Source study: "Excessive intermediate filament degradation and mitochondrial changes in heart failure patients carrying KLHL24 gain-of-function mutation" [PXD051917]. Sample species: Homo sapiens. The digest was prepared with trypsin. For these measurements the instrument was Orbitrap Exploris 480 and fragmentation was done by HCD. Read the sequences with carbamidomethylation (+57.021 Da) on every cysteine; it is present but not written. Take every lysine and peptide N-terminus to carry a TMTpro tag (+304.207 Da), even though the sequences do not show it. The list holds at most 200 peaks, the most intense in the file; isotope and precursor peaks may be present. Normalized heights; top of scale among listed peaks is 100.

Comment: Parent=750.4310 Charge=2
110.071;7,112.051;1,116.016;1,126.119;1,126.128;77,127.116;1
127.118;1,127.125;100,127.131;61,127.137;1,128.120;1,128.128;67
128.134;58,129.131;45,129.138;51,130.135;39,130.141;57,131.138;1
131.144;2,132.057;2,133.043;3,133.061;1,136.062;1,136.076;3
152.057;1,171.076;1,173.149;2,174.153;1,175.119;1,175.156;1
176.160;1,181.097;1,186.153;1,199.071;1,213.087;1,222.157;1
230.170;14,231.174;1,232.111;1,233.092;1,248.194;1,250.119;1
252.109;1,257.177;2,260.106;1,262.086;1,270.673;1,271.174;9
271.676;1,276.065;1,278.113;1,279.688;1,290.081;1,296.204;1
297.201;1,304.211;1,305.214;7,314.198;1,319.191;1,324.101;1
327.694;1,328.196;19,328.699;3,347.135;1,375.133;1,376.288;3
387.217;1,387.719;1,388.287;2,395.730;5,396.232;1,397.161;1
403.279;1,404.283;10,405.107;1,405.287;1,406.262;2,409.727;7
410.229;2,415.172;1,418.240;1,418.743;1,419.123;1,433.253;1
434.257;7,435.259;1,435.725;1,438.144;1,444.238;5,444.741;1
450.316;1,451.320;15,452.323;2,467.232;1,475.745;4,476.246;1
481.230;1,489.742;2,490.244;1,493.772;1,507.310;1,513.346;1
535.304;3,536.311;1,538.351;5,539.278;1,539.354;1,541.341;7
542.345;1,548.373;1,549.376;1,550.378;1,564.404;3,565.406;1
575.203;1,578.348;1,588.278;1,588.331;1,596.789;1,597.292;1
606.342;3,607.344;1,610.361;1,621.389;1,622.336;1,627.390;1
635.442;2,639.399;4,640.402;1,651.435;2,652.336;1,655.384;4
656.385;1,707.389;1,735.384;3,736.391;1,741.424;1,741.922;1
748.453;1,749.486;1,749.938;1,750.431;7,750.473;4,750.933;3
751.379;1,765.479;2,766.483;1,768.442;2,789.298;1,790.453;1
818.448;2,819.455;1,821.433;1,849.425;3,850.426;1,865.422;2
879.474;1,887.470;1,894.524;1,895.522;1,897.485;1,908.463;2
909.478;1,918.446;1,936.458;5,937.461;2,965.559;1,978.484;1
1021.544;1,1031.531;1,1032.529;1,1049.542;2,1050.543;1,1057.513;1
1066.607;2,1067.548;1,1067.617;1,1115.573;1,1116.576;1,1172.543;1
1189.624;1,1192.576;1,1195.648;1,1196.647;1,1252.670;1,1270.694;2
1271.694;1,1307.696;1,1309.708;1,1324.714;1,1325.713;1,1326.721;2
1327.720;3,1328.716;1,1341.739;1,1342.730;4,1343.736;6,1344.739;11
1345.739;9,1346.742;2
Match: ETAENSLK
Match confidence: 0.99
Competing matches: none found
Modified residues: only the fixed ones | Molecular formula: C52[13C]14H112N12[15N]4O22 | Monoisotopic mass: 1498.8488 Da | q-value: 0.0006 | Protein: Heat shock protein 105 kDa (HSPH1, Q92598) | Taxon: Homo sapiens | Neutral mass: 1498.847 Da | Residues the ladder does not order: none
Peaks accounted for: 127.125 (tag reporter); 126.128 (tag reporter); 128.128 (tag reporter); 127.131 (tag reporter); 128.134 (tag reporter); 130.141 (tag reporter); 129.138 (tag reporter); 129.131 (tag reporter); 130.135 (tag reporter); 451.320 (y1); 305.214 (intact tag); 750.431 (p(2+)); 434.257 (b1); 936.458 (b6); 750.933 (p(2+)+i); 735.384 (b4); 849.425 (b5); 564.404 (y2); 535.304 (b2); 606.342 (b3); 1049.542 (b7); 765.479 (y4); 651.435 (y3); 937.461 (b6+i); 1066.607 (y7); 131.144 (tag reporter); 452.323 (y1+i); 406.262 (a1); 908.463 (a6); 965.559 (y6); 918.446 (b6-H2O); 131.138 (tag reporter); 894.524 (y5); 1031.531 (b7-H2O); 1050.543 (b7+i); 578.348 (a3); 707.389 (a4); 736.391 (b4+i); 850.426 (b5+i); 507.310 (a2); 1021.544 (a7); 536.311 (b2+i); 741.922 (p-NH3(2+)); 435.259 (b1+i); 126.119 (tag reporter); 1032.529 (b7-H2O+i); 127.137 (tag reporter); 1067.617 (y7+i); 821.433 (a5); 766.483 (y4+i); 565.406 (y2+i); 607.344 (b3+i); 127.118 (tag reporter); 748.453 (y4-NH3); 895.522 (y5+i); 741.424 (p-H2O(2+)); 588.331 (b3-H2O)
Probably co-isolated: VHNYCVDCEETSK, charge 3, m/z 750.36; its peaks: 538.351 (y2); 541.341 (b2); 639.399 (y3); 655.384 (b3); 768.442 (y4); 818.448 (b4); 897.485 (y5); 978.484 (b5); 1057.513 (y6); 1172.543 (y7); 1192.576 (b7)